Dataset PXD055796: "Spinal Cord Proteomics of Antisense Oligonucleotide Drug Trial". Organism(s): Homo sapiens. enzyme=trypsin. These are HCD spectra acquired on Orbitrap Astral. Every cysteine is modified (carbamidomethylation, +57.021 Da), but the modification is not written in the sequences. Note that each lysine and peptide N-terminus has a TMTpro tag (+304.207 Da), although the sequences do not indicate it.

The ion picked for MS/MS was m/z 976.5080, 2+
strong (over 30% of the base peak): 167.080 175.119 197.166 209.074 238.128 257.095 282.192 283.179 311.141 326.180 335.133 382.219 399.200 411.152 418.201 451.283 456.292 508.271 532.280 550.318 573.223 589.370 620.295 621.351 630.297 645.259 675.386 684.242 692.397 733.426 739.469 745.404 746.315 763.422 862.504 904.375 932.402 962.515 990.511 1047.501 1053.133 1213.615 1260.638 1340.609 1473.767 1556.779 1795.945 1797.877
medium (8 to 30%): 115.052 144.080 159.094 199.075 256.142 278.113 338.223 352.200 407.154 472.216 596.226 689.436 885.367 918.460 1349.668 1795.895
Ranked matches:
#1 SSAAAAAQQGGYEIPAR | secure, 99%
PTMs: only the fixed ones; Molecular formula: C77[13C]7H135N23[15N]2O28; Calculated mass: 1951.0084 Da; Mass error: -3.6 ppm; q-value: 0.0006; Taxon: Homo sapiens; Precursor neutral mass: 1951.001 Da; Specificity: one end was not made by the enzyme
Matched peaks:
175.119: y1
278.113: int GGY
326.180: y3-NH3
399.200: int AAQQ
407.154: int GGYE
451.283: a2
456.292: y4
550.318: b3
621.351: b4
692.397: b5
745.404: b6-H2O
763.422: b6
962.515: b8
990.511: y9
1260.638: y12
1349.668: b12-H2O
1473.767: y15